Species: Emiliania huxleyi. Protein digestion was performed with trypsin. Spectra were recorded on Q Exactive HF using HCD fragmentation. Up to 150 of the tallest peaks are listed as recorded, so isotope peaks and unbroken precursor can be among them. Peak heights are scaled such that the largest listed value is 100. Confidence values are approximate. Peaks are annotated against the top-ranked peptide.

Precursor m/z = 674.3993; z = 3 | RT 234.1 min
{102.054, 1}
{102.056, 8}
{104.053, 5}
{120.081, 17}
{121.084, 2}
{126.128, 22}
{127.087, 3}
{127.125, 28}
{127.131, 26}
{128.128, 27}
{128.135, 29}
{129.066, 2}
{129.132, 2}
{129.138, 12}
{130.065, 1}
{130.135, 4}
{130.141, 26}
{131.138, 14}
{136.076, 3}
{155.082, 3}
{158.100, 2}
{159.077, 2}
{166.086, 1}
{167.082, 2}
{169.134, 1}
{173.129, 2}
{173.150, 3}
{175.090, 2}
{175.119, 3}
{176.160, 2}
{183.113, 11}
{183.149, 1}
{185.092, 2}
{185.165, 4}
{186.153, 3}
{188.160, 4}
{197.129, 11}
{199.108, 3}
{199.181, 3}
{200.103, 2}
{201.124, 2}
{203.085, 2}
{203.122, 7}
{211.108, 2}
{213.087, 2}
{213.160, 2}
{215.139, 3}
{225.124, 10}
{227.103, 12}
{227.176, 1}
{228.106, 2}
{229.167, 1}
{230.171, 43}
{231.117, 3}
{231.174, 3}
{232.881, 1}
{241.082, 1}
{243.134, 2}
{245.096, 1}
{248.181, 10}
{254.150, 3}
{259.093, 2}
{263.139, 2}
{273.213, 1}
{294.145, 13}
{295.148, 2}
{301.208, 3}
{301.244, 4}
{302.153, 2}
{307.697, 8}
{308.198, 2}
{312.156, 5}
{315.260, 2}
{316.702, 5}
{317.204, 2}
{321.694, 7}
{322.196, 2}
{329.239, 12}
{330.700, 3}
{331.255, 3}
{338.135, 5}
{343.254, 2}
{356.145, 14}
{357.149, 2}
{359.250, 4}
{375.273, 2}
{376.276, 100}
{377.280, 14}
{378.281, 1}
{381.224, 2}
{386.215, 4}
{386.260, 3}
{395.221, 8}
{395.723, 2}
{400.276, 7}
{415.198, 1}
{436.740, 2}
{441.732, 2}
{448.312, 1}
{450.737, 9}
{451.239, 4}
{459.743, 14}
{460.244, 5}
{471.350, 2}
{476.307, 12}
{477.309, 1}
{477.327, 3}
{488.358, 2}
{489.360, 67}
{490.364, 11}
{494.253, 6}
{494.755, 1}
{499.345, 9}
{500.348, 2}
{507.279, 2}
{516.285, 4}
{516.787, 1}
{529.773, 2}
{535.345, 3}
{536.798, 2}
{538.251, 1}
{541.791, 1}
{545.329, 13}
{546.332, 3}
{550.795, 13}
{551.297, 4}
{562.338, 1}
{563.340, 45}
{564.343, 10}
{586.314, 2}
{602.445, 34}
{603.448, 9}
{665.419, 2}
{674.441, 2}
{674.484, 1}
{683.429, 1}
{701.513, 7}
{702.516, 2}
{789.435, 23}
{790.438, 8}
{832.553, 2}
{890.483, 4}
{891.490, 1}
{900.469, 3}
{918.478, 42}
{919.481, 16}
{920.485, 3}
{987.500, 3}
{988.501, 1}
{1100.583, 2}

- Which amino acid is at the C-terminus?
  Lysine, symbol K.

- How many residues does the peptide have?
  Number of residues: 14.

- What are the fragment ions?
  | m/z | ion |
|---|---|
| 376.276 | y1+ +K(tmt) |
| 489.360 | y2+ +I |
| 602.445 | y3+ +L |
| 701.513 | y4+ +V |
| 832.553 | y5+ +M |
| 329.239 | b1+ +(tmt)-V |
| 476.307 | b2+ +F |
| 563.340 | b3+ +S |
| 789.435 | b5+ +PE |
| 918.478 | b6+ +E |
| 359.250 | y1-NH3+ |
| 471.350 | y2-H2O+ |
| 545.329 | b3-H2O+ |
| 900.469 | b6-H2O+ |
| 1100.583 | b8-H2O+ |
| 301.244 | a1+ |
| 448.312 | a2+ |
| 535.345 | a3+ |
| 890.483 | a6+ |
| 159.077 | int. SA |
| 167.082 | int. SP-H2O |
| 173.129 | int. IS-CO |
| 175.090 | int. AM-CO |
| 183.113 | int. IS-H2O |
| 185.092 | int. SP |
| 185.165 | int. VL-CO |
| 199.108 | int. PE-CO |
| 199.181 | int. LI-CO |
| 201.124 | int. IS |
| 203.085 | int. AM |
| 203.122 | int. MV-CO |
| 213.160 | int. VL |
| 215.139 | int. EI-CO |
| 225.124 | int. EI-H2O |
| 227.103 | int. PE |
| 227.176 | int. LI |
| 231.117 | int. MV |
| 241.082 | int. EE-H2O |
| 243.134 | int. EI |
| 259.093 | int. EE |
| 302.153 | int. AMV |
| 338.135 | int. PEE-H2O |
| 356.145 | int. PEE |
| 102.056 | imm E |
| 104.053 | imm M |
| 120.081 | imm F |
| 230.171 | tag ion |
| 126.128 | tag reporter |
| 127.125 | tag reporter |
| 127.131 | tag reporter |
| 128.128 | tag reporter |
| 128.135 | tag reporter |
| 129.132 | tag reporter |
| 129.138 | tag reporter |
| 130.135 | tag reporter |
| 130.141 | tag reporter |
| 131.138 | tag reporter |
| 121.084 | imm F isotope |
| 228.106 | int. PE isotope |
| 231.174 | tag ion isotope |
| 357.149 | int. PEE isotope |
| 377.280 | y1+ isotope |
| 378.281 | y1+ 2nd isotope |
| 477.309 | b2+ isotope |
| 490.364 | y2+ isotope |
| 546.332 | b3-H2O+ isotope |
| 564.343 | b3+ isotope |
| 603.448 | y3+ isotope |
| 702.516 | y4+ isotope |
| 790.438 | b5+ isotope |
| 891.490 | a6+ isotope |
| 919.481 | b6+ isotope |
| 920.485 | b6+ 2nd isotope |

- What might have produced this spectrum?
  (tmt)-VFSPEEISAMVLIK(tmt) (confidence 99%)